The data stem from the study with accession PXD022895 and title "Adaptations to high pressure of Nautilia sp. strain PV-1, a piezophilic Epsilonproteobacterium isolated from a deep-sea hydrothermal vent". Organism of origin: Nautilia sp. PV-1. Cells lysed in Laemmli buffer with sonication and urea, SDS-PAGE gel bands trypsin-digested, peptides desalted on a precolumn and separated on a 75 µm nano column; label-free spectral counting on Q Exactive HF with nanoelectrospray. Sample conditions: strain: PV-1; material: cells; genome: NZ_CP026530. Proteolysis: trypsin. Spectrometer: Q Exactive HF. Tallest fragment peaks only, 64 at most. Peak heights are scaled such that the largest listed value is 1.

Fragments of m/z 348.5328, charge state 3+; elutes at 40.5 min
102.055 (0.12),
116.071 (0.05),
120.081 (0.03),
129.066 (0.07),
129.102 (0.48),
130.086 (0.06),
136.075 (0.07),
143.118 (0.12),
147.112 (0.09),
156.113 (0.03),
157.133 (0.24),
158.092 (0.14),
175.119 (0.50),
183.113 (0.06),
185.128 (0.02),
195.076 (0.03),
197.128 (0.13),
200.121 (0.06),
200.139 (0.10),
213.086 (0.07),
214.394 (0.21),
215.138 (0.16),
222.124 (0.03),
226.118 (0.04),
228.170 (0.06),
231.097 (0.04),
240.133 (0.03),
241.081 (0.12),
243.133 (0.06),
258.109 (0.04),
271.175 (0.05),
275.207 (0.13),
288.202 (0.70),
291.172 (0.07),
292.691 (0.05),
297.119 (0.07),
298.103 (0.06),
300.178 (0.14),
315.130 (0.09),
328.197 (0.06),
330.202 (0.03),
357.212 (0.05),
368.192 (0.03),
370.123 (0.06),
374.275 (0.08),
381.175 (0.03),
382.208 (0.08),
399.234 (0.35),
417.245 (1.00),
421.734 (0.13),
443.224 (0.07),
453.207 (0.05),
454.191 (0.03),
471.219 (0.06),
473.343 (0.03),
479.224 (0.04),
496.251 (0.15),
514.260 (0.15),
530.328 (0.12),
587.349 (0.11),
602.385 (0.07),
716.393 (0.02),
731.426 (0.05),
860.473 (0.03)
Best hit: AKQEGIEIR
Confidence: 0.99
Mods: none | Molecular formula: C44H78N14O15 | Mass error: -0.5 ppm | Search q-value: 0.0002 | Protein match: Translation initiation factor IF-2 (infB, B9L6E4) | Neutral mass: 1042.577 Da
Peak identities:
y3: 417.245
y2: 288.202
y1: 175.119
y3-H2O: 399.234
int IE-CO: 215.138
b5-H2O: 496.251
b5: 514.260
y1-NH3: 158.092
E immonium: 102.055
y4: 530.328
y5: 587.349
b2: 200.139
int QEG: 315.130
int KQEG: 443.224
int QEG-H2O: 297.119
y3-H2O(2+): 200.121
b2-NH3: 183.113
b3: 328.197
int IE: 243.133
y2-NH3: 271.175
int QE: 258.109
y6: 716.393